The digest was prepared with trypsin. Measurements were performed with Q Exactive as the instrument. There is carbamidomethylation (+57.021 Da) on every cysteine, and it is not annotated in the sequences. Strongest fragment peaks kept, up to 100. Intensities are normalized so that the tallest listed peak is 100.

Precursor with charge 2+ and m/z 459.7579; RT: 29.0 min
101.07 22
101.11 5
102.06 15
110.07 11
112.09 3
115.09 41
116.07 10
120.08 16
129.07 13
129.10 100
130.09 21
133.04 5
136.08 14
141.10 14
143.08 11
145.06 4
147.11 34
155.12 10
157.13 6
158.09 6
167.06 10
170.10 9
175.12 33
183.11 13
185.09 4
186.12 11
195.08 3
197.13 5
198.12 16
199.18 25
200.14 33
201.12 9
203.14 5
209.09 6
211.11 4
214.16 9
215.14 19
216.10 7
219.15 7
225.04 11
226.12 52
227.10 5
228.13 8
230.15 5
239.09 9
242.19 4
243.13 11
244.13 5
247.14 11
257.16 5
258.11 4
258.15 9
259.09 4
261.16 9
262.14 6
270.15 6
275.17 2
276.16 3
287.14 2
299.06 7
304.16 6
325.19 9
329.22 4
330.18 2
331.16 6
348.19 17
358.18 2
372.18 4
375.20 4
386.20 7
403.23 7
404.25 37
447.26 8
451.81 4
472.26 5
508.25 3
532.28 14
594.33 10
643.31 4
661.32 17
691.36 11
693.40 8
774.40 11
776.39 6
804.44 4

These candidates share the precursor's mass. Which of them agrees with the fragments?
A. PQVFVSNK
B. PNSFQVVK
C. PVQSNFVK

Which one? A, PQVFVSNK.

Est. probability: 0.99
Peak labels: 101.07 immonium Q | 101.11 immonium K | 120.08 immonium F | 129.10 y1-H2O | 130.09 y1-NH3 | 147.11 y1 | 198.12 a2 | 209.09 b2-NH3 | 226.12 b2 | 244.13 y2-NH3 | 261.16 y2 | 325.19 b3 | 330.18 y3-H2O | 331.16 y3-NH3 | 348.19 y3 | 375.20 int. QVF | 447.26 y4 | 472.26 b4 | 594.33 y5 | 693.40 y6